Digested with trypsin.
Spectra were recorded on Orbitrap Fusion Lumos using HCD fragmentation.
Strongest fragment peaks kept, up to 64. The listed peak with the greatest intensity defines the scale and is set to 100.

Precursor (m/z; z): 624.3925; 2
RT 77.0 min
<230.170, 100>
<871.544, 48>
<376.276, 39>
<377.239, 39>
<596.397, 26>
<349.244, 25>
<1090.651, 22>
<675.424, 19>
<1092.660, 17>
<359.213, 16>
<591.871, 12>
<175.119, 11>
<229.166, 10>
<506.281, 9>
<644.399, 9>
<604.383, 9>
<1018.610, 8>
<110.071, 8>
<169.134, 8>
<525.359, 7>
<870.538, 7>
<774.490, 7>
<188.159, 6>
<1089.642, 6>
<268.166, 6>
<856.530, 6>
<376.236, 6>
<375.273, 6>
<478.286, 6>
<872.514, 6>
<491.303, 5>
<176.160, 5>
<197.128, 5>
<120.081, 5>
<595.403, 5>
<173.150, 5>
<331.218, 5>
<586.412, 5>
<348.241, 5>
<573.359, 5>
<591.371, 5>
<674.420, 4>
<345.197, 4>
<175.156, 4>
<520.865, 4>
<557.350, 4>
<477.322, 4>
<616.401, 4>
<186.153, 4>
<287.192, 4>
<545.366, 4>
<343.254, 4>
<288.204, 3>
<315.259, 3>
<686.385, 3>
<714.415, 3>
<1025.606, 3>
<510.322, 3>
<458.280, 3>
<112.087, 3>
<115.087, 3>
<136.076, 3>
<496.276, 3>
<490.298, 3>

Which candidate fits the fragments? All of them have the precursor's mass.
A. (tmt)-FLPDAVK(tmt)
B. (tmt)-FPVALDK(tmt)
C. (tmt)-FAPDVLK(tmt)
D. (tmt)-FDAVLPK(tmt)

B; (tmt)-FPVALDK(tmt).

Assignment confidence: 99%
Peak identities: 120.08 [immonium F] | 230.17 [intact tag] | 268.17 [internal-PVA] | 349.24 [a1+] | 376.28 [y1+] | 377.24 [b1+] | 491.30 [y2+] | 496.28 [internal-PVALD] | 545.37 [a3+] | 573.36 [b3+] | 604.38 [y3+] | 616.40 [a4+] | 644.40 [b4+] | 675.42 [y4+] | 774.49 [y5+] | 871.54 [y6+] | 872.51 [b6+]